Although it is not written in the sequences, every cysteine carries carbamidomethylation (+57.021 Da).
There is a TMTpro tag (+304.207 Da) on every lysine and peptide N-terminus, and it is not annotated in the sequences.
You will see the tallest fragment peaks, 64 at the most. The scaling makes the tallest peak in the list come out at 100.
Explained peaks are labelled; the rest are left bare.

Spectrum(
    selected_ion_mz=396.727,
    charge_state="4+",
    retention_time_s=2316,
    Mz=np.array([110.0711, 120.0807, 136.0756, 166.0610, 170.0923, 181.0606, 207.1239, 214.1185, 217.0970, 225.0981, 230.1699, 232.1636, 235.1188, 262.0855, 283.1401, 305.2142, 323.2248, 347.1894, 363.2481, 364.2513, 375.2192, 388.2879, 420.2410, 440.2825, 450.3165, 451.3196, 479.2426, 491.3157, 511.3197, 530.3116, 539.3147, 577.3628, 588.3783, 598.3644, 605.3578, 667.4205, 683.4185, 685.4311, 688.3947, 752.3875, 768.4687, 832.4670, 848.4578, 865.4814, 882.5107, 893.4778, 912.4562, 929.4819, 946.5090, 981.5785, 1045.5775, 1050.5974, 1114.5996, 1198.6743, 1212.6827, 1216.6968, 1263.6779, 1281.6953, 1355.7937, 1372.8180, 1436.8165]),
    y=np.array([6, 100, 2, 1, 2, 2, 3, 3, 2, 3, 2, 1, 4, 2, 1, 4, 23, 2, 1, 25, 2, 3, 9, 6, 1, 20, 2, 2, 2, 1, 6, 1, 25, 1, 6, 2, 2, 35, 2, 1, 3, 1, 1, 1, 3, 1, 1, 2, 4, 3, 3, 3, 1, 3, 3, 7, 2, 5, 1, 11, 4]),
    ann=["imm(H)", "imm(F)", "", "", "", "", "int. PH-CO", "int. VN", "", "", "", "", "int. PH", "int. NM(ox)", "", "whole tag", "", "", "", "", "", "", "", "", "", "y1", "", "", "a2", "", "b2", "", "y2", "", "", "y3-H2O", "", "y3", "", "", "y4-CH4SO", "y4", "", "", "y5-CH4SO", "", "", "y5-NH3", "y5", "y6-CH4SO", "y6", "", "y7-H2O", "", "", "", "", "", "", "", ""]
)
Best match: FSVNM(ox)PHK - very strong, 99%
Modified residues: oxidation on M5 | Chemical formula: C59[13C]14H116N14[15N]4O18S | Monoisotopic mass: 1582.8787 Da | Explained intensity: 60% | From protein: Protein kinase C epsilon type (Prkce, P09216) | Protein's organism: Rattus norvegicus | Order not shown by the fragments: F1-S2

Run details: Organism: Rattus norvegicus. Recorded for this sample: material: hippocampus; time: young adult (8 weeks old at start); tmt mix: ethanol gavage and water gavage rats; fraction: 19. The peptides result from digestion with trypsin. Mass spectrometer used: Q Exactive HF.